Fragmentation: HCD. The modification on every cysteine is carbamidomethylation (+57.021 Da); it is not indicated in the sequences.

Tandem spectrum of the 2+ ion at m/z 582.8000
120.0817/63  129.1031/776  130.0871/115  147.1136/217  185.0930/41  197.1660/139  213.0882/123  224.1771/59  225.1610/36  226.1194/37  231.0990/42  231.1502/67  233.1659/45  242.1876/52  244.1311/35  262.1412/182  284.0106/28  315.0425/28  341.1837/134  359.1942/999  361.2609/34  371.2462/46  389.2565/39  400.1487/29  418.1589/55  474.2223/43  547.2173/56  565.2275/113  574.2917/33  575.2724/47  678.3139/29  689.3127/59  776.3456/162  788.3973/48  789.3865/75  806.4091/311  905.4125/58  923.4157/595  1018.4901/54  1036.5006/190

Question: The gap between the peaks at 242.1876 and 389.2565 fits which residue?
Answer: The residue mass of phenylalanine (F) is 147.0684, which matches the gap of 147.0689.

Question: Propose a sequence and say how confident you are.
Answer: KIFSNTDPDK (0.99)

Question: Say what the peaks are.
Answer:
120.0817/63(F immonium)  129.1031/776(y1-H2O)  130.0871/115(y1-NH3)  147.1136/217(y1)  185.0930/41(internal-DP-CO)  197.1660/139(n/a)  213.0882/123(internal-DP)  224.1771/59(b2-H2O)  225.1610/36(b2-NH3)  226.1194/37(n/a)  231.0990/42(n/a)  231.1502/67(n/a)  233.1659/45(n/a)  242.1876/52(b2)  244.1311/35(y2-H2O)  262.1412/182(y2)  284.0106/28(n/a)  315.0425/28(n/a)  341.1837/134(y3-H2O)  359.1942/999(y3)  361.2609/34(a3)  371.2462/46(b3-H2O)  389.2565/39(b3)  400.1487/29(n/a)  418.1589/55(internal-SNTD)  474.2223/43(y4)  547.2173/56(n/a)  565.2275/113(n/a)  574.2917/33(p-NH3(2+))  575.2724/47(y5)  678.3139/29(n/a)  689.3127/59(y6)  776.3456/162(y7)  788.3973/48(b7-H2O)  789.3865/75(b7-NH3)  806.4091/311(b7)  905.4125/58(y8-H2O)  923.4157/595(y8)  1018.4901/54(b9)  1036.5006/190(y9)

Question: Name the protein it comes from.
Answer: Endoribonuclease LACTB2 (LACTB2, Q53H82), residues 273 to 282.